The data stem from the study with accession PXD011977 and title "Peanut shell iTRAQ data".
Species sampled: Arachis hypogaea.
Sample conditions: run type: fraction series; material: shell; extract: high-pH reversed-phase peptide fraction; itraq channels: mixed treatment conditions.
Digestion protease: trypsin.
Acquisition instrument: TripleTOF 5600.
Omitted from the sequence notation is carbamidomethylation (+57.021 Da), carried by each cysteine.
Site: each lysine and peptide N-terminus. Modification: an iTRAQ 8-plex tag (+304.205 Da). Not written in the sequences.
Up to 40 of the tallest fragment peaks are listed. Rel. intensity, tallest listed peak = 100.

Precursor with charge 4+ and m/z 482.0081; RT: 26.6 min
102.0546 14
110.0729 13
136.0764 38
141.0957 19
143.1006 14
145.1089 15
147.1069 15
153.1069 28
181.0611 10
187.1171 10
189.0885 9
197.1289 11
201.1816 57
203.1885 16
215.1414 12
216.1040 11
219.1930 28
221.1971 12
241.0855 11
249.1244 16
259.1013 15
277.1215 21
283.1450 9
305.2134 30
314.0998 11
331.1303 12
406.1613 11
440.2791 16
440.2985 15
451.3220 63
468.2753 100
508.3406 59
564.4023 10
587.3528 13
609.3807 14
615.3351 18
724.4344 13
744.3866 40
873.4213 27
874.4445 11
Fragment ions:
* 451.3220 = y1 +K
* 508.3406 = y2 +G
* 609.3807 = y3 +T
* 468.2753 = b1 +Y
* 615.3351 = b2 +F
* 744.3866 = b3 +E
* 873.4213 = b4 +E
* 440.2791 = a1
* 587.3528 = a2
* 406.1613 = int(FEE)
* 102.0546 = imm E
* 136.0764 = imm Y
* 305.2134 = cleaved tag
Match: YFEEISQDTGK
Posterior probability: 0.99
Lower-ranked matches: none in contention
Modified residues: only the fixed ones
Elemental formula: C72[13C]14H133N19[15N]2O28
Intensity explained: 51%